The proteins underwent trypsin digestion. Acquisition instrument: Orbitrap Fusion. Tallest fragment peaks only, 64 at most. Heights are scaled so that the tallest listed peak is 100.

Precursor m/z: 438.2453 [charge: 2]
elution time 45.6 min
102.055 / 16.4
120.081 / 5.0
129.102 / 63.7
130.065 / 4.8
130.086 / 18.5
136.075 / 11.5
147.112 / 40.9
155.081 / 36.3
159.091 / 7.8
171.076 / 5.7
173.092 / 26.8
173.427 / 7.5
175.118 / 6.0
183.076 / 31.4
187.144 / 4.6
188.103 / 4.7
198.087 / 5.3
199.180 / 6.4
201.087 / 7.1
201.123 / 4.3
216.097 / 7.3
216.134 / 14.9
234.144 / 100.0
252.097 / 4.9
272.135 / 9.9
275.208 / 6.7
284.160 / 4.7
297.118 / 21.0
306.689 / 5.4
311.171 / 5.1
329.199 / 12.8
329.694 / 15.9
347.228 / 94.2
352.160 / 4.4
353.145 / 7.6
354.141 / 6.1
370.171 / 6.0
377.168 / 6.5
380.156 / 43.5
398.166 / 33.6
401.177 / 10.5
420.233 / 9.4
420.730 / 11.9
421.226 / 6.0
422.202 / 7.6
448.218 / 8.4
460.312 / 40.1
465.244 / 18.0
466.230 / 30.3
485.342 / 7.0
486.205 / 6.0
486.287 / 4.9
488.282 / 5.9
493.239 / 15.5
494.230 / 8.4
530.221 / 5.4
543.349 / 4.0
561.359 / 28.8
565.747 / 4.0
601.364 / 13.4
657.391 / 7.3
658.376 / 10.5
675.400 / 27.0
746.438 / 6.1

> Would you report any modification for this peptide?
No, there is none to report.

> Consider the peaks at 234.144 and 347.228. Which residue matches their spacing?
The gap amounts to 113.084; the matching residue is leucine or isoleucine (L/I) at residue mass 113.084.

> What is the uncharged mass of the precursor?
Neutral mass = 2 × (m/z − 1.00728) = 874.476 Da.

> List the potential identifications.
EANTILSK
How sure: very strong, 99%

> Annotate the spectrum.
[(102.06, "a1"), (129.10, "y1-H2O"), (130.09, "y1-NH3"), (147.11, "y1"), (173.09, "a2"), (183.08, "b2-H2O"), (188.10, "int NT-CO"), (198.09, "int NT-H2O"), (201.09, "b2"), (201.12, "int LS"), (216.10, "int NT"), (216.13, "y2-H2O"), (234.14, "y2"), (297.12, "b3-H2O"), (329.20, "y6-H2O 2+"), (329.69, "y6-NH3 2+"), (347.23, "y3"), (398.17, "b4-H2O"), (460.31, "y4"), (543.35, "y5-H2O"), (561.36, "y5"), (657.39, "y6-H2O"), (658.38, "y6-NH3"), (675.40, "y6"), (746.44, "y7")]

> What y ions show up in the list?
y1, y2, y3, y4, y5, y6 and y7.

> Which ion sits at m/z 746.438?
The m/z 746.438 peak is y7, meaning the last 7 residues (ANTILSK), charge 1+.

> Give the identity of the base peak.
The peak at m/z 234.144 is the ion y2, which here means the last 2 residues (SK), charge 1+.